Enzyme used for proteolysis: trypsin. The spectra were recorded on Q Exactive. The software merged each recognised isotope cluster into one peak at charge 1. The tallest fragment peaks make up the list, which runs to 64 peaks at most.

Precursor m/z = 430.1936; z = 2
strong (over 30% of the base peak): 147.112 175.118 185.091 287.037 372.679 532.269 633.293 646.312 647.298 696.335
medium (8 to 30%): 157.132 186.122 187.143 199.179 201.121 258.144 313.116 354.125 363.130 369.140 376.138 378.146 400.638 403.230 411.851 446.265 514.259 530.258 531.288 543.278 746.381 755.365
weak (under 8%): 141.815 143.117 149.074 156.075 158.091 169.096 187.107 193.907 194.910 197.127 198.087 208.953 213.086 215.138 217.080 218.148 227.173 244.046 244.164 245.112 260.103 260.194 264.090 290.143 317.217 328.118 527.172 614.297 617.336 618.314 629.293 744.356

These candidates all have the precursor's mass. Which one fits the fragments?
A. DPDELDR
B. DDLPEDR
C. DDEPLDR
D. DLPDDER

DPDELDR, labeled A. Matched b and y ions: 9 for A, 4 for B, 5 for C and 3 for D.

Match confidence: 99%
Peak annotations: y(1) 175.118, y(2) 290.143, y(3) 403.230, y(4) 532.269, y(5) 647.298, y(6) 744.356, y(6)²⁺ 372.679, b(2) 213.086, b(3) 328.118, y(1)-NH3 158.091, y(4)-H2O 514.259, y(5)-H2O 629.293, a(2) 185.091